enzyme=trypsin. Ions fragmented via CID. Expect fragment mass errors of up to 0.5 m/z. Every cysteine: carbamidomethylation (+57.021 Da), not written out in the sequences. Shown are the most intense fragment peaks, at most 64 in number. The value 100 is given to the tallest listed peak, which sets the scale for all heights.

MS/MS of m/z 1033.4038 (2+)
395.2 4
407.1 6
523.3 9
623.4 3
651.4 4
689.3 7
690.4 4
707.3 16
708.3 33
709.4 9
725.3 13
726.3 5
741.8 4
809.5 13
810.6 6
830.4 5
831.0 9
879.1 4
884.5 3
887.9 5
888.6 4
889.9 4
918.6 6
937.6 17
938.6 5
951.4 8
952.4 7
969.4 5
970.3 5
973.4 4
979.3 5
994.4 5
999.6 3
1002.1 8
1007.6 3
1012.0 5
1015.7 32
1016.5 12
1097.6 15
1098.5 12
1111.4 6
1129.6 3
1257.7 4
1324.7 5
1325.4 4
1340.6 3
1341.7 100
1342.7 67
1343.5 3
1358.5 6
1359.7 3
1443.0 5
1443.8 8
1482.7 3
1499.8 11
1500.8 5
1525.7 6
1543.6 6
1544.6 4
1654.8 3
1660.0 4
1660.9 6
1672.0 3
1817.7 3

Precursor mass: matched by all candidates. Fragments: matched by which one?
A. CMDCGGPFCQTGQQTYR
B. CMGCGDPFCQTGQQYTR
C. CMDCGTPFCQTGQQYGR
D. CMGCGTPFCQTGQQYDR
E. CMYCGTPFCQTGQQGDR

C. How many b and y ions does each candidate match? 6 for A, 3 for B, 21 for C, 4 for D and 2 for E.

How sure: 0.99
Peak assignments:
mz,ion
395.2,y(3)
407.1,b(3)
523.3,y(4)
651.4,y(5)
707.3,b(6)-H2O
708.3,y(6)
709.4,y(6) isotope
725.3,b(6)
726.3,b(6) isotope
809.5,y(7)
810.6,y(7) isotope
830.4,y(14)++
887.9,y(15)++
937.6,y(8)
938.6,y(8) isotope
951.4,b(8)-H2O
969.4,b(8)
1097.6,y(9)
1098.5,y(9) isotope
1111.4,b(9)-H2O
1129.6,b(9)
1324.7,y(11)-NH3
1340.6,b(11)-H2O
1341.7,y(11)
1342.7,y(11) isotope
1358.5,b(11)
1359.7,b(11) isotope
1482.7,y(13)-NH3
1499.8,y(13)
1500.8,y(13) isotope
1525.7,b(13)-H2O
1543.6,b(13)
1544.6,b(13) isotope
1817.7,b(15)-NH3